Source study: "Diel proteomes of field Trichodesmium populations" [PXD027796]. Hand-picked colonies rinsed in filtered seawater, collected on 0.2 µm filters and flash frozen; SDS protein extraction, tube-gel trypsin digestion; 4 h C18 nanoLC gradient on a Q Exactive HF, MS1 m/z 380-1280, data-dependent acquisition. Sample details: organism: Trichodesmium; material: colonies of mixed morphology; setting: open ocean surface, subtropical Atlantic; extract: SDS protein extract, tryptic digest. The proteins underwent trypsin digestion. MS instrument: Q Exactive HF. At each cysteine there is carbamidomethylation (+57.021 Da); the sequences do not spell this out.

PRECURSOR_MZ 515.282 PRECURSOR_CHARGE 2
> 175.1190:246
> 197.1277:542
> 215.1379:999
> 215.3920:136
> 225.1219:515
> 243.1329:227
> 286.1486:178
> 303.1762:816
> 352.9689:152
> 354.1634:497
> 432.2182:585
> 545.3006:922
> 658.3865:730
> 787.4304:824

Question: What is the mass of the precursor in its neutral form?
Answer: Taking the proton mass 1.00728 off the m/z and then multiplying by 2 gives 1028.549 Da.

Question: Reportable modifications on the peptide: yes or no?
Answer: No.

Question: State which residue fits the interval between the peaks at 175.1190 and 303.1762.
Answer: The two peaks differ by 128.0572; this matches glutamine (Q), residue mass 128.0586.

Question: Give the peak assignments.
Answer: y1+ +R at 175.1190, y2+ +Q at 303.1762, y3+ +E at 432.2182, y4+ +L at 545.3006, y5+ +L at 658.3865, y6+ +E at 787.4304, b2+ +EL at 243.1329, y2-NH3+ at 286.1486, b2-H2O+ at 225.1219, b3-H2O+ at 354.1634, a2+ at 215.1379

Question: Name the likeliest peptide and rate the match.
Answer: {"ELELLEQR": 0.99}

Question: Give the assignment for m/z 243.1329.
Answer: The peak at m/z 243.1329 belongs to b2+, i.e. the first 2 residues (EL), charge 1+.